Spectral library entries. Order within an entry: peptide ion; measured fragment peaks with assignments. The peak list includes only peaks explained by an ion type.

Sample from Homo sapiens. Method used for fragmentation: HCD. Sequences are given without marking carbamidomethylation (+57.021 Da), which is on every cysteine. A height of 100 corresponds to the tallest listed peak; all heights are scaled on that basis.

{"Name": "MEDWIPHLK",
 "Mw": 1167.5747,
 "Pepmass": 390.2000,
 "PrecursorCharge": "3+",
 "peaks": [[110.07, 5, "imm. H"], [129.10, 5, "y1-18"], [130.09, 4, "y1-17"], [147.12, 6, "y1"], [159.09, 27, "imm. W"], [233.10, 17, "a2"], [247.66, 8, "y4^2"], [260.20, 12, "y2"], [261.09, 10, "b2"], [348.21, 13, "int(IPH)"], [376.12, 18, "b3"], [379.25, 3, "y3-18"], [397.26, 21, "y3"], [413.15, 10, "int(EDW-18)"], [431.16, 6, "int(EDW)"], [476.31, 6, "y4-18"], [494.32, 100, "y4"], [534.21, 7, "a4"], [562.20, 3, "b4"], [607.40, 13, "y5"], [793.48, 3, "y6"]]}
Probability: 99%

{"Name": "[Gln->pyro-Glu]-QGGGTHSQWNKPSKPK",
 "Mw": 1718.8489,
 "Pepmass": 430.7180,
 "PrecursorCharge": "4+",
 "peaks": [[110.07, 13, "imm. H"], [115.05, 7, "int(GG)"], [129.10, 100, "y1-18"], [130.09, 8, "y1-17"], [141.07, 37, "a2"], [147.11, 21, "y1"], [159.09, 18, "imm. W"], [169.06, 62, "b2"], [198.09, 13, "a3"], [226.15, 7, "y2-18"], [243.14, 6, "int(NK)"], [244.16, 28, "y2"], [278.68, 27, "y5^2"], [313.19, 15, "int(KPS)"], [388.70, 16, "y14^4"], [388.95, 8, "y14^4+i"], [426.47, 7, "parent-17^4"], [446.24, 17, "y11^3"], [459.29, 6, "y4"], [479.92, 20, "y12^3"], [492.78, 12, "y8^2"], [498.93, 48, "y13^3"], [517.94, 67, "y14^3"], [536.95, 46, "y15^3"], [556.34, 83, "y5"], [600.33, 18, "y10^2"], [668.86, 11, "y11^2"], [736.30, 8, "b8"]]}
Probability: 99%

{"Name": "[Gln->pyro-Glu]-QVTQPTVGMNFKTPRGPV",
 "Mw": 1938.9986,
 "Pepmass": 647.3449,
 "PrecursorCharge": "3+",
 "peaks": [[171.11, 5, "int(PT-28)"], [173.13, 8, "int(VT-28)"], [181.10, 7, "int(PT-18)"], [183.11, 8, "a2"], [199.11, 6, "int(PT)"], [201.12, 14, "int(VT)"], [211.11, 7, "b2"], [212.10, 14, "int(TQ-18)"], [230.11, 25, "int(TQ)"], [294.15, 11, "b3-18"], [311.17, 10, "int(VTQ-18)"], [312.15, 19, "b3"], [329.18, 7, "int(VTQ)"], [422.20, 13, "b4-18"], [440.22, 4, "b4"], [525.31, 17, "y5"], [602.32, 24, "y11^2"], [626.36, 18, "y6"], [651.85, 16, "y12^2"], [702.38, 14, "y13^2"], [741.90, 9, "y14-18^2"], [742.39, 11, "y14-17^2"], [750.90, 100, "y14^2"], [754.46, 11, "y7"], [806.42, 8, "y15-17^2"], [901.53, 5, "y8"], [1015.57, 10, "y9"], [1146.61, 4, "y10"], [1203.63, 9, "y11"], [1302.70, 3, "y12"]]}
Probability: 99%